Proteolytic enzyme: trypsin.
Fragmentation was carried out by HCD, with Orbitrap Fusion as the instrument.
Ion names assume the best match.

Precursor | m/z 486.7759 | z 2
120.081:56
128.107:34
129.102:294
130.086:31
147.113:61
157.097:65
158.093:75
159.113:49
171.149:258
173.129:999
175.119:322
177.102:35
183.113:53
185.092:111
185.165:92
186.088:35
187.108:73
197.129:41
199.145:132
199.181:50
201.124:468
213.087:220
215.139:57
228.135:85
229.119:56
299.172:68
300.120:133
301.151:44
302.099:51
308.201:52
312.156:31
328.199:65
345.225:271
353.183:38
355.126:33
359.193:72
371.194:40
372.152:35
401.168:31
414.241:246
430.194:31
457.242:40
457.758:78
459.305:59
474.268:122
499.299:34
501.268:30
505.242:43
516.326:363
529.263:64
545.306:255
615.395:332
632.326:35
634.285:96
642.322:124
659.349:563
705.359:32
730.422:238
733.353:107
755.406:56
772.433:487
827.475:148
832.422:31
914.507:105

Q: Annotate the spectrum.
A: 175.119 y1, 345.225 y3, 474.268 y4, 545.306 y5, 659.349 y6, 772.433 y7, 201.124 b2, 158.093 y1-17, 328.199 y3-17, 457.242 y4-17, 642.322 y6-17, 755.406 y7-17, 183.113 b2-18, 173.129 a2, 186.088 internal NA, 228.135 internal LN, 299.172 internal LNA, 371.194 internal AEGI, 372.152 internal NAEG

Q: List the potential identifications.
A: SLLNAEGIR
Confidence in the match: near certain
Probably co-isolated: GFKGDEVVVVSPDVGGVKR, charge 4, m/z 486.77; its peaks: 459.305 y4, 505.242 b5, 516.326 y5, 615.395 y6, 634.285 b6, 730.422 y7, 733.353 b7, 827.475 y8, 832.422 b8, 914.507 y9